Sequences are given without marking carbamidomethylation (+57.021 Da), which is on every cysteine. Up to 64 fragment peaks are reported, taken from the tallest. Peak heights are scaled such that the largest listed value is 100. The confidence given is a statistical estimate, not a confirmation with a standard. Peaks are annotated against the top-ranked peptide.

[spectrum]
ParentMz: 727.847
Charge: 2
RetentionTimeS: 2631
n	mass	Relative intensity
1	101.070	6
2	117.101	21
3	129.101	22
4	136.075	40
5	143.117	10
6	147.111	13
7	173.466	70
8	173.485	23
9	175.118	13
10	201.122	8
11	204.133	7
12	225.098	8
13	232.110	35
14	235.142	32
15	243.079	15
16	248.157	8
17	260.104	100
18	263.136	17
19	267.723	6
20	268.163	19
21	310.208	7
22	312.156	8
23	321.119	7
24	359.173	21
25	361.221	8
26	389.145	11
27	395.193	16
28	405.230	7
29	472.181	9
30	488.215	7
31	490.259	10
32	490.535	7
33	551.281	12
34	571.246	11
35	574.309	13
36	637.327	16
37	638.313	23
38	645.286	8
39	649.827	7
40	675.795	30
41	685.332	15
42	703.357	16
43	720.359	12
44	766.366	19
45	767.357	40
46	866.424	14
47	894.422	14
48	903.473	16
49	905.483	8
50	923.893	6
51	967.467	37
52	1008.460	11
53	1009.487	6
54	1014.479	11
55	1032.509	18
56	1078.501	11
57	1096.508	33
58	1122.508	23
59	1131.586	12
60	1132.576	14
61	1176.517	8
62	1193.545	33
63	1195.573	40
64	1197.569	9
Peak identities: y1 +K = 147.111; y2 +T = 248.157; y3 +M(+15.99) = 395.193; y5 +GV = 551.281; y6 +S = 638.313; y7 +E = 767.357; y8 +V = 866.424; y9 +T = 967.467; y10 +E = 1096.508; y11 +V = 1195.573; b2 +VC = 260.104; b3 +V = 359.173; b4 +E = 488.215; y1-18 = 129.101; y7-64 = 703.357; y9-64 = 903.473; y10-64 = 1032.509; y10-18 = 1078.501; y11-64 = 1131.586; b5-18 = 571.246; a2 = 232.110; int(CVE) = 389.145
Assignment: VCVETVESGVM(+15.99)TK - 99%
Modifications: oxidation on M11; Chemical formula: C59H103N15O23S2; Backbone bonds with an ion: 10 of 12; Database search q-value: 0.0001; From protein: isocitrate dehydrogenase (NADP(+)) (ROHU_006959, A0A498LB05); Species: Labeo rohita; Measured neutral mass: 1453.679 Da; Order not fixed by the main ion series: V1-C2, G9-V10

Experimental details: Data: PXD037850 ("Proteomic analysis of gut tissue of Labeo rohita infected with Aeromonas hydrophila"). The material is from Labeo rohita. Experimental condition: material: intestine tissue; treatment: vehicle (PBS injection); time: 48 hours post infection. The proteins were cleaved with trypsin. The instrument in this experiment was Orbitrap Fusion; ions were fragmented by HCD.